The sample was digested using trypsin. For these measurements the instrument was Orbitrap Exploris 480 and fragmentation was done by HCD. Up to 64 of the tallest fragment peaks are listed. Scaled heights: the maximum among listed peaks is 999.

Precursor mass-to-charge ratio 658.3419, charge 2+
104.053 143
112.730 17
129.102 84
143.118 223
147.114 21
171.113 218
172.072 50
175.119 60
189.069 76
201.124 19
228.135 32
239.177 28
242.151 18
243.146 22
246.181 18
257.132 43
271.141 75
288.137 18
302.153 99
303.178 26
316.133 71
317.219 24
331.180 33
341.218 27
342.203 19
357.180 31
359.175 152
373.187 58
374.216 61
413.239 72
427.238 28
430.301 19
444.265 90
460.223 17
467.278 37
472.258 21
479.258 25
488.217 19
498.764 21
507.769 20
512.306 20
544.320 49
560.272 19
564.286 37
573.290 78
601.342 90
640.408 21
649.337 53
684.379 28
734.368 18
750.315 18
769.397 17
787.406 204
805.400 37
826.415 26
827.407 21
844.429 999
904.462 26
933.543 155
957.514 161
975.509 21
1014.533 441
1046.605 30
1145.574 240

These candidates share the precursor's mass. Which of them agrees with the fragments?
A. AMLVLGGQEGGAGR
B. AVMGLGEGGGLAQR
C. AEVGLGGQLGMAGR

B (AVMGLGEGGGLAQR). Matched b and y ions by option: 2 for A, 17 for B and 3 for C.

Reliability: confident, 99%
Peak identities:
- 844.429: y9
- 1014.533: y11
- 1145.574: y12
- 143.118: a2
- 171.113: b2
- 787.406: y8
- 957.514: y10
- 359.175: b4
- 104.053: imm. M
- 302.153: b3
- 601.342: y6
- 444.265: a5
- 573.290: y12 2+
- 189.069: internal MG
- 374.216: y3
- 175.119: y1
- 649.337: precursor-H2O 2+
- 172.072: internal GGG
- 544.320: y5
- 564.286: y12-H2O 2+
- 331.180: a4
- 228.135: internal GLG
- 357.180: internal GLGE
- 826.415: y9-H2O
- 303.178: y2
- 479.258: y10 2+
- 827.407: y9-NH3
- 472.258: b5
- 498.764: y11-H2O 2+
- 507.769: y11 2+
- 288.137: internal VMG
- 242.151: internal GLA
- 769.397: y8-H2O